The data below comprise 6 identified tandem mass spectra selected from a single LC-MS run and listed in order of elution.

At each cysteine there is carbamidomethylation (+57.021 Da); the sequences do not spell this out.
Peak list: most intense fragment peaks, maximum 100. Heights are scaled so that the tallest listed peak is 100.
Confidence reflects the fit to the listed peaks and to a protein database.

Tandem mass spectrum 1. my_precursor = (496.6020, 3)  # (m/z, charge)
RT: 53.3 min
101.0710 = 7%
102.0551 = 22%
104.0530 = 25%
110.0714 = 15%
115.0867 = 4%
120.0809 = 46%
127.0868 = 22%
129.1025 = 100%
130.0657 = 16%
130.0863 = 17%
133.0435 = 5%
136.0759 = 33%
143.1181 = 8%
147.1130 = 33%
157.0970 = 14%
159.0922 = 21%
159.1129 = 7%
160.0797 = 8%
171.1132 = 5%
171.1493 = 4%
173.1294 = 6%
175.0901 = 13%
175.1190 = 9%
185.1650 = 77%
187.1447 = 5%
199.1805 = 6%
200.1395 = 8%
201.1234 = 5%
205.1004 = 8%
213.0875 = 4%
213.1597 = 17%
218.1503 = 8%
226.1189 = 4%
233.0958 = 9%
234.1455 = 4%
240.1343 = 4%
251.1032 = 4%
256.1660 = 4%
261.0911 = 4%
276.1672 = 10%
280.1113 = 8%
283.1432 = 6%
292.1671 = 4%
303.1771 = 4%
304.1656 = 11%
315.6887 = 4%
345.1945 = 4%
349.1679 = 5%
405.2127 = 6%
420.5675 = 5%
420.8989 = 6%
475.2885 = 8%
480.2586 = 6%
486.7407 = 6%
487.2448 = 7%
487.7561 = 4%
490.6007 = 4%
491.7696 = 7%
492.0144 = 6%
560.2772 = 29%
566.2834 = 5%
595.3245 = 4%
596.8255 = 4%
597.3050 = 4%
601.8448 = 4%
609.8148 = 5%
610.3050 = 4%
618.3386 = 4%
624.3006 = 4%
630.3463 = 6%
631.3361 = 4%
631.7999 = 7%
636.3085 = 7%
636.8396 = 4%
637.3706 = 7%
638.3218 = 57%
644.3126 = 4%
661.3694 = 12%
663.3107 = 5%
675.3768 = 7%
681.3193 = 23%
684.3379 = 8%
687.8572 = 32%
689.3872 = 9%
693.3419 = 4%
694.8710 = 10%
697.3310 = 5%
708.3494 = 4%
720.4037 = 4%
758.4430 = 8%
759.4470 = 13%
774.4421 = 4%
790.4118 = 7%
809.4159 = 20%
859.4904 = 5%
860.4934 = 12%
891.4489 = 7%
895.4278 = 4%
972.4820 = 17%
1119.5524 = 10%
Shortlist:
  IVGVFYKGNEYAK | 0.99
What each peak is: 129.1025: y1-H2O+; 185.1650: a2+; 638.3218: y11++; 120.0809: imm. F; 136.0759: imm. Y; 147.1130: y1+; 687.8572: y12++; 560.2772: y9++; 681.3193: y6+; 102.0551: imm. E; 809.4159: y7+; 972.4820: y8+; 213.1597: b2+; 130.0863: y1-NH3+; 157.0970: internal VG; 661.3694: b6-H2O+; 304.1656: internal GVF; 1119.5524: y9+; 218.1503: y2+; 200.1395: y2-H2O+; 487.2448: y8++ M+1; 405.2127: y7++; 486.7407: y8++; 609.8148: y10++; 201.1234: y2-NH3+; 663.3107: y6-H2O+; 256.1660: internal VGV; 292.1671: internal YK; 490.6007: prec-H2O+++; 624.3006: y5+

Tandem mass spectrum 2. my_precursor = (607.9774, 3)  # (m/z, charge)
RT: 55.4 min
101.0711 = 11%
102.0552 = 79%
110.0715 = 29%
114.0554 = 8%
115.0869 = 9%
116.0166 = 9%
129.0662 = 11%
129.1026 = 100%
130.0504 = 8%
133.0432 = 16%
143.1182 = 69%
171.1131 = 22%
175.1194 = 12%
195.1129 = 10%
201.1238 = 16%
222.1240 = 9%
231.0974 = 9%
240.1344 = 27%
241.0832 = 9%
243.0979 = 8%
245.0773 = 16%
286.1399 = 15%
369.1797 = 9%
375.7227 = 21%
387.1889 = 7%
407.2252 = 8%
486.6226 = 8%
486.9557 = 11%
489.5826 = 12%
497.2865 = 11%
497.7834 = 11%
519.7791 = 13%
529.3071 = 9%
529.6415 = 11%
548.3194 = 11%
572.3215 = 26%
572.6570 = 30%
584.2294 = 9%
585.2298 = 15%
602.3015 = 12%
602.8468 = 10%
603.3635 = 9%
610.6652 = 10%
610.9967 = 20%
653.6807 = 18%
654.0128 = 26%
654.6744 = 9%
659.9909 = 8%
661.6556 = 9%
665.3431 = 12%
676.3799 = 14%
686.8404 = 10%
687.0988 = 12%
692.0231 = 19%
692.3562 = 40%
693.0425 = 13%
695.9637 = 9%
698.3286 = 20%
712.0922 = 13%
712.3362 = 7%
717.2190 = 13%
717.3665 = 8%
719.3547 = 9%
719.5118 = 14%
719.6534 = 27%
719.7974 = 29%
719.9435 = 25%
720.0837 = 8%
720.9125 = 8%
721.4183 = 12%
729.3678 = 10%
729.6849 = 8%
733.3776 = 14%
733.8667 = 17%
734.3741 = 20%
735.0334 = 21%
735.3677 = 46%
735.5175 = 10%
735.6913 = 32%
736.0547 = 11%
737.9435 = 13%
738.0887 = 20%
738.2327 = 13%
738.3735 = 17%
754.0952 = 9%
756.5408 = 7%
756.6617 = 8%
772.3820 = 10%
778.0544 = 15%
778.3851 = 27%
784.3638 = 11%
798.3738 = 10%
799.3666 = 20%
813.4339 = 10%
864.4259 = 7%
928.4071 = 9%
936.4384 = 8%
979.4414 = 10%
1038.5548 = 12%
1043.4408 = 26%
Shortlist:
  (ac)-AELHYQPQHQYPLR | 0.90
What each peak is: 102.0552: imm. E; 110.0715: imm. H; 734.3741: y11++ M+1; 733.8667: y11++; 676.3799: y5+; 519.7791: y8++; 489.5826: y11+++; 1038.5548: y8+; 665.3431: y10++; 175.1194: y1+; 602.3015: prec-NH3+++; 548.3194: y4+; 101.0711: imm. Q; 784.3638: b6+; 813.4339: y6+; 114.0554: b1+; 243.0979: b2+; 407.2252: y6++

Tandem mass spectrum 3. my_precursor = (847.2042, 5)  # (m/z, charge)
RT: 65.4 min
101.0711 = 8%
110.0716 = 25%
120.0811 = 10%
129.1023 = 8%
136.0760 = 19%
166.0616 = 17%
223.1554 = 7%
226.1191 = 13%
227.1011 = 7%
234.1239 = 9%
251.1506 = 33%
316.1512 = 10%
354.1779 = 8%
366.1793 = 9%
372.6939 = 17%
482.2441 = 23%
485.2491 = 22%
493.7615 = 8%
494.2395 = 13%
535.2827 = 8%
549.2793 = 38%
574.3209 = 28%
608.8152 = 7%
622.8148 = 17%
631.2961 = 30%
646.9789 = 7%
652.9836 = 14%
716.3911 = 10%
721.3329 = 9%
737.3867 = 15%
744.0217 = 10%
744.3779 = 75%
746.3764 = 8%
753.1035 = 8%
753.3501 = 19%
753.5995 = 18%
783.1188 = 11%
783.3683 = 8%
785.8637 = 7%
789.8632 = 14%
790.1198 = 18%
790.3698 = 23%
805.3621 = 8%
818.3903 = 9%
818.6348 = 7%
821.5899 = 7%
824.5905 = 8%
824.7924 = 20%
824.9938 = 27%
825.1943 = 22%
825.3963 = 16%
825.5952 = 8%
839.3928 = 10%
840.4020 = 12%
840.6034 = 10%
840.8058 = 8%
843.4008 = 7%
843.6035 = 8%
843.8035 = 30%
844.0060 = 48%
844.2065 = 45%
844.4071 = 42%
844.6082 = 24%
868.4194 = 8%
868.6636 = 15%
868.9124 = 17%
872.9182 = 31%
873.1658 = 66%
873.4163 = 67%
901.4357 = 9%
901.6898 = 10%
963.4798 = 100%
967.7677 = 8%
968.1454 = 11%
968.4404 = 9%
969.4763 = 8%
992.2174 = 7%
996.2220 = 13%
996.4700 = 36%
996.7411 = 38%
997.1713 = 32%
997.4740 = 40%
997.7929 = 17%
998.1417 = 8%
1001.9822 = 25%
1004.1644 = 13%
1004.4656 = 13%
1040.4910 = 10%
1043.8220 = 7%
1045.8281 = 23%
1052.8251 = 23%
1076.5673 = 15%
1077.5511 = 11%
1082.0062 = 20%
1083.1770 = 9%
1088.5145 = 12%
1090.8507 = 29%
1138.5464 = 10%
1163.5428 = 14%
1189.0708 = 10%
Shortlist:
  IHDQHLPQQFSTNATHTICPSAGSHDQFLPEYPTQTK | 0.90
What each peak is: 963.4798: y8+; 744.3779: b6+; 844.0060: prec-NH3^5 M+1; 844.2065: prec-NH3^5 M+2; 844.4071: prec-NH3^5 M+3; 549.2793: b9++; 251.1506: b2+; 631.2961: b5+; 843.8035: prec-NH3^5; 574.3209: y5+; 824.9938: y36^5 M+2; 1001.9822: y18++; 110.0716: imm. H; 1045.8281: y28+++; 482.2441: y8++; 1052.8251: b28+++; 825.1943: y36^5 M+3; 485.2491: b8++; 1082.0062: y19++; 824.7924: y36^5 M+1; 136.0760: imm. Y; 622.8148: b10++; 372.6939: b6++; 737.3867: y6+; 1076.5673: y9+; 1163.5428: y31+++; 652.9836: b17+++; 494.2395: b4+; 1088.5145: y29+++; 120.0811: imm. F; 716.3911: a6+; 316.1512: b5++; 1189.0708: y21++; 744.0217: b19+++; 1138.5464: y20++; 901.4357: y16-NH3++; 366.1793: b3+; 843.6035: prec-H2O^5; 354.1779: internal PQQ; 824.5905: y36^5; 101.0711: imm. Q; 129.1023: y1-H2O+; 223.1554: a2+

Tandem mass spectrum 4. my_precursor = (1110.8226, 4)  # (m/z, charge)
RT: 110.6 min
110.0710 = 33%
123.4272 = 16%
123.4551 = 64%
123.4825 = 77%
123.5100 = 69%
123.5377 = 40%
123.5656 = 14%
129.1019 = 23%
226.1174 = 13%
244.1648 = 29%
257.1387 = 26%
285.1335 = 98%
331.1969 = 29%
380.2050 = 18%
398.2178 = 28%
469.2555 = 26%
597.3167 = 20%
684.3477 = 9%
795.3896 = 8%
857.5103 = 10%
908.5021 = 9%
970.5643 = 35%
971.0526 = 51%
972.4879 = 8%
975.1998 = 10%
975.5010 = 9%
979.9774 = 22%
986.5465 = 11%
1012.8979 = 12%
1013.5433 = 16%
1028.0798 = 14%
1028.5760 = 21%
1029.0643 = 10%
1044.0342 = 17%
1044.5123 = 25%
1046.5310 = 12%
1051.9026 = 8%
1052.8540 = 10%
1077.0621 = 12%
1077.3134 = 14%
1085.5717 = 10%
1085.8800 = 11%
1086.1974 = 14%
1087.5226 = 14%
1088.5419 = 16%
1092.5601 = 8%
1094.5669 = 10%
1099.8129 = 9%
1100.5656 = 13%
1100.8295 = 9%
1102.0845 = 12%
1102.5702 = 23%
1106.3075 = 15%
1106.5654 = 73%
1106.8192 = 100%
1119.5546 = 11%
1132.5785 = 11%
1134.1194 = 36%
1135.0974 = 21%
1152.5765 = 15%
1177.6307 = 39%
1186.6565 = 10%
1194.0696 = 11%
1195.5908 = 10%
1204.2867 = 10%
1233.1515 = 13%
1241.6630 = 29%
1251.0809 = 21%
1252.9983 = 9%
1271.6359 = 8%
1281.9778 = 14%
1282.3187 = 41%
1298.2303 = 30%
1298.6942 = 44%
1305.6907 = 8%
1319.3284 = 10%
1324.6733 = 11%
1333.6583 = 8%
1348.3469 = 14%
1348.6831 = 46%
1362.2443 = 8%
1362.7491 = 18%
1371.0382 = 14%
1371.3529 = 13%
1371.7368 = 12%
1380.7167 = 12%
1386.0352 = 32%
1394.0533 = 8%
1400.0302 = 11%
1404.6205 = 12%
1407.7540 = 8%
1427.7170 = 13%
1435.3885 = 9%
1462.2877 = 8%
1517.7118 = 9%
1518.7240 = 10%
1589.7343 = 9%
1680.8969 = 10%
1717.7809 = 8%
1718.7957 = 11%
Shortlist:
  HFLAQSFNTNEDIAEKLQSPDDERKQIVTVEGGLSVISPK | 0.90
What each peak is: 1106.8192: prec-NH3++++ M+1; 285.1335: b2+; 1106.5654: prec-NH3++++; 1348.6831: y37+++ M+1; 1282.3187: y35+++ M+1; 1177.6307: y22++; 1134.1194: y21++; 970.5643: y18++; 110.0710: imm. H; 1386.0352: y38+++; 331.1969: y3+; 1241.6630: y23++; 244.1648: y2+; 398.2178: b3+; 469.2555: b4+; 257.1387: a2+; 129.1019: y1-H2O+; 979.9774: b17++; 1028.5760: y19++ M+1; 1251.0809: b22++; 597.3167: b5+; 1362.7491: y25++ M+1; 380.2050: b3-H2O+; 1106.3075: prec-H2O++++; 1281.9778: y35+++; 1348.3469: y37+++; 1028.0798: y19++; 1087.5226: b19++; 1233.1515: y23-NH3++; 1404.6205: b12+; 1077.0621: y20-NH3++; 1012.8979: y28+++; 986.5465: y10+; 1718.7957: b15+ M+1; 1324.6733: y36+++; 1085.5717: y20++; 975.1998: y27+++; 857.5103: y9+; 1186.6565: y12+; 1518.7240: b13+ M+1; 1517.7118: b13+; 908.5021: y25+++; 1252.9983: y34+++; 684.3477: b6+; 1362.2443: y25++; 1717.7809: b15+; 1462.2877: y27++

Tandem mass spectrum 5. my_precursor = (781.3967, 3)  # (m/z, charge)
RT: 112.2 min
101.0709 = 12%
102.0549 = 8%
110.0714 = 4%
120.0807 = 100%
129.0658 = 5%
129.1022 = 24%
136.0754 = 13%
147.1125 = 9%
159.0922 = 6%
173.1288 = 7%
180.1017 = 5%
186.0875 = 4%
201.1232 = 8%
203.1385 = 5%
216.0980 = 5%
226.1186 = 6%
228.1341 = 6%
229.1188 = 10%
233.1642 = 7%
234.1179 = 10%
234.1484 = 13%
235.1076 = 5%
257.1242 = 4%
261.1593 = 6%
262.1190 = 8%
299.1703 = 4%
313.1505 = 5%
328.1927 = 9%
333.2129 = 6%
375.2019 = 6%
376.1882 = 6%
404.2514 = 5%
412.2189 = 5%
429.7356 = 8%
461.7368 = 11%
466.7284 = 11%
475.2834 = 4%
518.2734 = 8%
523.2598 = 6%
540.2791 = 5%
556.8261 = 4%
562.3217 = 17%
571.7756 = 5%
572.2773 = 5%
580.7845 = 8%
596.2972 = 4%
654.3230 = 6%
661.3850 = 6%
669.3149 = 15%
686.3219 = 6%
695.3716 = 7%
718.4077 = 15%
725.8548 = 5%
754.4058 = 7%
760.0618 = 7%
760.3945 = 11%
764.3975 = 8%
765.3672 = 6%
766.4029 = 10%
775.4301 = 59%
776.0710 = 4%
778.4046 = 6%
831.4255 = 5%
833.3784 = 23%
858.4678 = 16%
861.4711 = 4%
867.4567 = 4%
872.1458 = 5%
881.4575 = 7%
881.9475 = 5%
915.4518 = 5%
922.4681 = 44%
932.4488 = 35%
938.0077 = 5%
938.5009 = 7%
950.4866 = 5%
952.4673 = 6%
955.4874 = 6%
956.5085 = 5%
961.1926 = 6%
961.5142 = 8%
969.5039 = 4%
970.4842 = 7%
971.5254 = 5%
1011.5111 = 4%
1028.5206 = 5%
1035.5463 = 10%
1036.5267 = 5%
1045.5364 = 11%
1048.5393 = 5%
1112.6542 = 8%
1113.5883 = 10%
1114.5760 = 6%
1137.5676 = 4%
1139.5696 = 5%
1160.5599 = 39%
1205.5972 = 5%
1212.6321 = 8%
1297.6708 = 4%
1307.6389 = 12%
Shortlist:
  IREHTGEVLFPVMFSGM(ox)TFK | 0.90
What each peak is: 120.0807: imm. F; 922.4681: b8+; 1160.5599: y10+; 129.1022: y1-H2O+; 833.3784: y7+; 1307.6389: y11+; 760.3945: y13++; 461.7368: b8++; 1035.5463: b9+; 147.1125: y1+; 580.7845: y10++; 518.2734: b9++; 102.0549: imm. E; 760.0618: prec-CH4SO+++; 686.3219: y6+; 654.3230: y11++; 572.2773: y10-H2O++ M+1; 571.7756: y10-H2O++; 110.0714: imm. H

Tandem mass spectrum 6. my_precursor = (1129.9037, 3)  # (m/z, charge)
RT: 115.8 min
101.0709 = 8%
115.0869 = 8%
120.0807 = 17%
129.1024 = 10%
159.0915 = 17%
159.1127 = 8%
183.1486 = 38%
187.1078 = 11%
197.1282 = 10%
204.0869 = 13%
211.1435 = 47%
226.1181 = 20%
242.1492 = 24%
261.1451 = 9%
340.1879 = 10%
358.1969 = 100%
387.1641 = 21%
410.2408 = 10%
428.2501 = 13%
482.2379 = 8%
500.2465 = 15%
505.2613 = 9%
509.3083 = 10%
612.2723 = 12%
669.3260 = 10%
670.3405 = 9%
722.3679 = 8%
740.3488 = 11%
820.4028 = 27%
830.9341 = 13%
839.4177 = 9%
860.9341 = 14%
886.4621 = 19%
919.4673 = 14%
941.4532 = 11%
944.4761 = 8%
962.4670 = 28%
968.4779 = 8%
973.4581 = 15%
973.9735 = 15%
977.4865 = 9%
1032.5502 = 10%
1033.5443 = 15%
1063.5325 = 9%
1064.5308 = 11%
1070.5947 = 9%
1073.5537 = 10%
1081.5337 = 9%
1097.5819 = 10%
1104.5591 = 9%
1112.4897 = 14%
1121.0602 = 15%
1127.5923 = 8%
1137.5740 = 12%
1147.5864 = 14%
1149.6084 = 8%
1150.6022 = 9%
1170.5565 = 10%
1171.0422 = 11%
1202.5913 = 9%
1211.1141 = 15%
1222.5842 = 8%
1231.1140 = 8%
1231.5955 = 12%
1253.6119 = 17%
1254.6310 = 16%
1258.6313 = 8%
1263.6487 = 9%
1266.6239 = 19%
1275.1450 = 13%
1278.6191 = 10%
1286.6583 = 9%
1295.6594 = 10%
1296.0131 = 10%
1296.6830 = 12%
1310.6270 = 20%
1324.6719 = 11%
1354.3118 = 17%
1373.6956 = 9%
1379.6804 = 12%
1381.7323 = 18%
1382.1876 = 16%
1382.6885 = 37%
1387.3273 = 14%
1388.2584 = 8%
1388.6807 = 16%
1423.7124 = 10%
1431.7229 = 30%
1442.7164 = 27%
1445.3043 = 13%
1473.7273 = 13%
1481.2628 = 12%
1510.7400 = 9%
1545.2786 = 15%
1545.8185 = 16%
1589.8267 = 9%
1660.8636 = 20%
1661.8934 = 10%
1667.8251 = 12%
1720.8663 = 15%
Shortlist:
  EAWLIDSIEKQEPQPLEAYDLVSDLSVDGK | 0.90
What each peak is: 1442.7164: b12+; 820.4028: y8+; 387.1641: b3+; 1310.6270: y12+; 159.0915: imm. W; 500.2465: b4+; 1121.0602: b19++; 1720.8663: y16+; 860.9341: y16++; 919.4673: y9+; 1147.5864: y11+; 1379.6804: y25-NH3++; 1667.8251: b14+; 187.1078: y2-NH3+; 1278.6191: y23-NH3++; 1295.6594: b11-H2O+; 129.1024: y1-H2O+; 340.1879: internal PLE; 1032.5502: y10+; 1510.7400: y14+; 505.2613: y5+; 482.2379: b4-H2O+; 101.0709: imm. Q

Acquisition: Bead-beating lysis in 5% SDS, S-Trap digestion with trypsin, 1 µg peptides on 75 cm PepMap C18 nanoLC, 140 min gradient, Orbitrap Exploris 480 DDA top-15. The sample: material: tempeh; extract: SDS lysate, S-Trap tryptic peptides. Digested with trypsin. Run on Orbitrap Exploris 480, fragmented with HCD.